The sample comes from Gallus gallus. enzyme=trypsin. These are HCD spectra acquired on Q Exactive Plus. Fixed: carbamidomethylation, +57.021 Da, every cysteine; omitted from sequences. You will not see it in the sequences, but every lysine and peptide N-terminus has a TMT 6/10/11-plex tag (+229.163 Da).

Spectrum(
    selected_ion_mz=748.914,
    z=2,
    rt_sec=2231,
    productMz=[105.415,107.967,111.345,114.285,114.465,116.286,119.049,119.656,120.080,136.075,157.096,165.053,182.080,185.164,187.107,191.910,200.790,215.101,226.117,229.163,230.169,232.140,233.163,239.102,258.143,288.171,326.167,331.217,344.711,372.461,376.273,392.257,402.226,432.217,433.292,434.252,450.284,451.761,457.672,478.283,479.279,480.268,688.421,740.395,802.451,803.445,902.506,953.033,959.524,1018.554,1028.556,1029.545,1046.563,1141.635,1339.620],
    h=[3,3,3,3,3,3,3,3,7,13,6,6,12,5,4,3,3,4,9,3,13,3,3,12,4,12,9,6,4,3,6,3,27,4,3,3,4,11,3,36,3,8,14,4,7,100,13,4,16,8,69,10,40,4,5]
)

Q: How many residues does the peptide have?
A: 12 residues long.

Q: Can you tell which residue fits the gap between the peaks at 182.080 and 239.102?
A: Gap of 57.022 observed, consistent with residue mass 57.021 for glycine (G).

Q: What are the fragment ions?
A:
182.080 → y1
239.102 → y2
331.217 → b1
478.283 → b2
688.421 → b4
803.445 → b5
902.506 → b6
959.524 → b7
1046.563 → b8
1028.556 → b8-H2O
1141.635 → b9-H2O
450.284 → a2
740.395 → p-NH3++
157.096 → int. VG
187.107 → int. DV-CO
215.101 → int. DV
258.143 → int. GSI
326.167 → int. PLD
120.080 → imm F
136.075 → imm Y
230.169 → whole tag

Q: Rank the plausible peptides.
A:
1) TFPLDVGSIVGY (confident, 99%)

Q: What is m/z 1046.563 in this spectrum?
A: The identity of the m/z 1046.563 peak is b8: the first 8 residues (TFPLDVGS), charge 1+.

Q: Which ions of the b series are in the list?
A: b1, b2, b4, b5, b6, b7 and b8.